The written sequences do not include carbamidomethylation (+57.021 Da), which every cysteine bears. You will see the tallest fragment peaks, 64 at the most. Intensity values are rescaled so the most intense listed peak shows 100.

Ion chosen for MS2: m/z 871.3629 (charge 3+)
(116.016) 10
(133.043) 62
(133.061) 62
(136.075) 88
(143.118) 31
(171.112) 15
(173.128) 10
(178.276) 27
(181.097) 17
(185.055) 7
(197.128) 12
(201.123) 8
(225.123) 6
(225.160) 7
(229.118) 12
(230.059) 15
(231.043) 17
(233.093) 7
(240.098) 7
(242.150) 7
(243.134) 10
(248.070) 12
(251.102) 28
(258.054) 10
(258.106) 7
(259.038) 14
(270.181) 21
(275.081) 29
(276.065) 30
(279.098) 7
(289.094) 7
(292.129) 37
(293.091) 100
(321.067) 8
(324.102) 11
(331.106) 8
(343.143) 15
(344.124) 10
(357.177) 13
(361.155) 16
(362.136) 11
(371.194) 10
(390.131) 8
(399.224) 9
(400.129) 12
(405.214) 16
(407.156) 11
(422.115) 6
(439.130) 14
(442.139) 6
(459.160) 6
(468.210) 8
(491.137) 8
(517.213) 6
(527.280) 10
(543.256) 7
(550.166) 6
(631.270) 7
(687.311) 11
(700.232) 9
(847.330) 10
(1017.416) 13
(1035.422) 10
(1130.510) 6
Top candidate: GIVEQCCTSICSLYQLEN[Deamidated]YCN
Match probability: 95%
Error: -1.2 ppm; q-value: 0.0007; Protein: Insulin (INS, P01308); Protein's organism: Homo sapiens; Order taken from the database: G1-I2, C7-S9, I10-Y19
Labelled peaks: 133.043 immonium C(cam) | 133.061 y1+ | 136.075 immonium Y | 143.118 a2+ | 171.112 b2+ | 173.128 SI-CO internal | 201.123 SI internal | 225.123 LE-H2O internal | 229.118 VE internal | 230.059 CS-H2O internal | 240.098 EQ-H2O internal | 242.150 QL internal | 243.134 LE internal | 248.070 CS internal | 251.102 N[Deamidated]Y-CO internal | 258.106 EQ internal | 270.181 b3+ | 275.081 y2-H2O+ | 276.065 y2-NH3+ | 279.098 N[Deamidated]Y internal | 289.094 QC internal | 292.129 YQ internal | 293.091 y2+ | 321.067 CC internal | 324.102 YC internal | 343.143 SIC-H2O internal | 357.177 VEQ internal | 361.155 SIC internal | 371.194 QLE internal | 399.224 b4+ | 405.214 LYQ internal | 422.115 CCT internal | 439.130 y3-NH3+ | 527.280 b5+ | 687.311 b6+ | 1017.416 b9-H2O+ | 1035.422 b9+

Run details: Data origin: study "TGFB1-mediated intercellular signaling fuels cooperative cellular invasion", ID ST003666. This one is from Homo sapiens. Sample conditions: material: conditioned medium; strain: leader subpopulation. Digest: trypsin. Fragmentation by HCD; spectra measured on Thermo Orbitrap Fusion Lumos Tribrid.